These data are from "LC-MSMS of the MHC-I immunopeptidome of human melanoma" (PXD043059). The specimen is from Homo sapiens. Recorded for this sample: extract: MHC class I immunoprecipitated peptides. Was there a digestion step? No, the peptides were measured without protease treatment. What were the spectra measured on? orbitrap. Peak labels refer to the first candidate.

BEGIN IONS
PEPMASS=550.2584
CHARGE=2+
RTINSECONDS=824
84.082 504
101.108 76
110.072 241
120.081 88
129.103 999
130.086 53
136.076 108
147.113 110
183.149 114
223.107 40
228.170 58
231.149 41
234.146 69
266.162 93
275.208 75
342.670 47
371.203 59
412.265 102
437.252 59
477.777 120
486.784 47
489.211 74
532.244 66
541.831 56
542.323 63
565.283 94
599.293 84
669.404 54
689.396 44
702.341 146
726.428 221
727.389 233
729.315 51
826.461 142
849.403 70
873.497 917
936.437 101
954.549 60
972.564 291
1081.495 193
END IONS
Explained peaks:
84.082 → imm. K-NH3
101.108 → imm. K
110.072 → imm. H
120.081 → imm. F
129.103 → y1-H2O
130.086 → y1-NH3
136.076 → imm. Y
147.113 → y1
223.107 → a2
234.146 → y2
342.670 → y6-H2O++
371.203 → y3
565.283 → y5
702.341 → y6
729.315 → b6
849.403 → y7
936.437 → y8
Sequence: YSFHGHHSK (firm)
Modified residues: none | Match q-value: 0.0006 | Order not fixed by the main ion series: G5-H6
Another precursor seems to contribute: KVFGGTVHKK/2 at m/z 550.83, with b2 228.170, y2 275.208, y3 412.265, y6 669.404, b7 689.396, y7 726.428, b8 826.461, y8 873.497, b9 954.549, y9 972.564